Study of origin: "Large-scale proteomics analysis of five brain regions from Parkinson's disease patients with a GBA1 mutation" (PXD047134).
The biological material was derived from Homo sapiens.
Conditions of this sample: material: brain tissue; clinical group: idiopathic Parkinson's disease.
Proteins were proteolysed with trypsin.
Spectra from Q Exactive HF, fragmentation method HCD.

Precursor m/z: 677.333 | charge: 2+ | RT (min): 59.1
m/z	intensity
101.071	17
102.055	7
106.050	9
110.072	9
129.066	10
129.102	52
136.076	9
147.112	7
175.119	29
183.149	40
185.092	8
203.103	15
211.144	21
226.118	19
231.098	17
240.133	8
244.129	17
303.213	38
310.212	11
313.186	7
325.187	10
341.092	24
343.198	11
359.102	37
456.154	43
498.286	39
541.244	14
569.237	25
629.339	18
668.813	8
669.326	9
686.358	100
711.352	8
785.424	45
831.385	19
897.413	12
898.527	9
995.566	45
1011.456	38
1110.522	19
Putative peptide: C[Pyro-carbamidomethyl]SQPLVGPNDKR
Confidence: 70%
Next best: anything else - 30%
Neutral mass: 1352.651 Da
Peak labels:
- y1, 175.119
- y2, 303.213
- y5, 629.339
- y6, 686.358
- y7, 785.424
- y9, 995.566
- y9(2+), 498.286
- b3, 359.102
- b4, 456.154
- b5, 569.237
- y6-17, 669.326
- b3-18, 341.092
- a5, 541.244
- prec-17(2+), 668.813
- internal PL-28, 183.149
- internal PL, 211.144
- internal QP, 226.118
- internal DK, 244.129
- internal PLV, 310.212
- imm Q, 101.071